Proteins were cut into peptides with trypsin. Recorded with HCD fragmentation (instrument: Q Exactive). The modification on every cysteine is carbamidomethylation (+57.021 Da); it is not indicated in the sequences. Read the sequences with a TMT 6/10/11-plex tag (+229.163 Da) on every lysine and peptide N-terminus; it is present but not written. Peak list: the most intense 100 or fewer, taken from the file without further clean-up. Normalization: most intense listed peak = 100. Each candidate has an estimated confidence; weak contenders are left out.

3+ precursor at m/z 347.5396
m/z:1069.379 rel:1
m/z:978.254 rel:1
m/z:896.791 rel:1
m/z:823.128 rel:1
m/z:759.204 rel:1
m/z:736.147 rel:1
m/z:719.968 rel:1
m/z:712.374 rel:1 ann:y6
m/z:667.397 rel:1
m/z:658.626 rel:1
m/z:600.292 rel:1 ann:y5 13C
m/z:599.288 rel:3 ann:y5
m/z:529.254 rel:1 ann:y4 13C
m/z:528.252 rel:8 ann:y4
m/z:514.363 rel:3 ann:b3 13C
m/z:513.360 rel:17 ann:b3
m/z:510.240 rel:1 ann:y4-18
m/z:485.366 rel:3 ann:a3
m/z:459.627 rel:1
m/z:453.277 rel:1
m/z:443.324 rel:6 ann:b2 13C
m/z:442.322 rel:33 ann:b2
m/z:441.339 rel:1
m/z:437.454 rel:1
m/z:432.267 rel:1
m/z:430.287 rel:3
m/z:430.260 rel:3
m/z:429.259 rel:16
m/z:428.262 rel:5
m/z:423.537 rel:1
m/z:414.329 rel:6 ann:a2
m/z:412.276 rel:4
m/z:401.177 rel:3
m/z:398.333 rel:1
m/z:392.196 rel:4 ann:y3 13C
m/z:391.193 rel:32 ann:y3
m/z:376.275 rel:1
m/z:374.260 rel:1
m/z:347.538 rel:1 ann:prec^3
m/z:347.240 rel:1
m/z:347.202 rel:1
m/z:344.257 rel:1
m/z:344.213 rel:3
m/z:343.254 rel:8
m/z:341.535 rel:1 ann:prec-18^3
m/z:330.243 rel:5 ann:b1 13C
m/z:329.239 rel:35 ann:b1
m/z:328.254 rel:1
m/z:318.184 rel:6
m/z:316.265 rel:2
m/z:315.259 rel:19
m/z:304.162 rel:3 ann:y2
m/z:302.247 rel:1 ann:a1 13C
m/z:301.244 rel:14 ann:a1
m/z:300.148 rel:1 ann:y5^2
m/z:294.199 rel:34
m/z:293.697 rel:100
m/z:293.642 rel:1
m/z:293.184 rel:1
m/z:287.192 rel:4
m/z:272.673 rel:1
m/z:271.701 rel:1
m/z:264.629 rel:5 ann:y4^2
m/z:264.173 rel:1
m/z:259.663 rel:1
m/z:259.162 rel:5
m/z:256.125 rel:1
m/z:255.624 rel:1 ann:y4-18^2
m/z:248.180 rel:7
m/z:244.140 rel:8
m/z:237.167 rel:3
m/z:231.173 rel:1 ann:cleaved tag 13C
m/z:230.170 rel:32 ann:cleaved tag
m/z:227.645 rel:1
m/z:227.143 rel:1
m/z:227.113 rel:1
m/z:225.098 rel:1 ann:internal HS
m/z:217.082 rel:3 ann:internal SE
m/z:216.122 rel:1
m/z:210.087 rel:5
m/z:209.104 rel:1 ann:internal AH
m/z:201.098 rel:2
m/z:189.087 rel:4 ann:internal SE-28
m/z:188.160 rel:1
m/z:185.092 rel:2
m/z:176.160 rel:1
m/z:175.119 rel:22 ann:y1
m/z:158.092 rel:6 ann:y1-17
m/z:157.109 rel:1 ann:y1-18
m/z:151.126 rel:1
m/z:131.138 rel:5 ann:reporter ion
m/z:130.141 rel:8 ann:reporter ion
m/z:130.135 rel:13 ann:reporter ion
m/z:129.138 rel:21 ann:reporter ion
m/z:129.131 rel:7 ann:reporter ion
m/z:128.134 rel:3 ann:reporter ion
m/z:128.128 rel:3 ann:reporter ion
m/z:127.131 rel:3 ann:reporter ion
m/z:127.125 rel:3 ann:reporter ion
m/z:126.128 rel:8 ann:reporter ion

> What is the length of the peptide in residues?
Length: 7 residues.

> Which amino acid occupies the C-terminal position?
Arginine, written R.

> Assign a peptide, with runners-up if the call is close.
1. VLAHSER	99%

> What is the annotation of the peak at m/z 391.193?
The signal at m/z 391.193 is annotated y3: the last 3 residues (SER), charge 1+.

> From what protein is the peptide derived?
NAD(P)H dehydrogenase [quinone] 1 (NQO1, P15559), residues 9 to 15.